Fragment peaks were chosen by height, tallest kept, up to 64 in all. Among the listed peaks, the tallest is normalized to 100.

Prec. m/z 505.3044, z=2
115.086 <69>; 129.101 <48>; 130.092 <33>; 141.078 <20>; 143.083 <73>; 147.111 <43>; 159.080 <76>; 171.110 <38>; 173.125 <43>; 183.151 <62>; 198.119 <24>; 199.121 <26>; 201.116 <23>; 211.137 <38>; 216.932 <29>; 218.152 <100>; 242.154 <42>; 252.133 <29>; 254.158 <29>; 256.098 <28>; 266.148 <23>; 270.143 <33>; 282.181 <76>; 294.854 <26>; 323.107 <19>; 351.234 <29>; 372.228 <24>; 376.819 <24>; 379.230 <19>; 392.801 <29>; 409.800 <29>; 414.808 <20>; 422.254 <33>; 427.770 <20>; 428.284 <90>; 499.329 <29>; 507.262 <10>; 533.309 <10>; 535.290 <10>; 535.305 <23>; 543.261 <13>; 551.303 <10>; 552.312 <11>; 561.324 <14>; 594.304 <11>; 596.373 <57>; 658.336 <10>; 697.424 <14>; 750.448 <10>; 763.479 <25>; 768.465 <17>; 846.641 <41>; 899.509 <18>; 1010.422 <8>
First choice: AAVATPAPIAK, 99%
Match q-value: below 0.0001
Taxon: Corynebacterium glutamicum
Neutral mass: 1008.594 Da
Identified fragments:
115.086 a2
143.083 b2
147.111 y1
218.152 y2
242.154 b3
282.181 int API
428.284 y4
499.329 y5
596.373 y6
697.424 y7
750.448 y8-H2O
768.465 y8

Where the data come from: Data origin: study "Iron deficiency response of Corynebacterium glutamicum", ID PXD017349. Sample: Corynebacterium glutamicum ATCC 13032. Proteins were subjected to digestion with trypsin. MS used: TripleTOF 6600.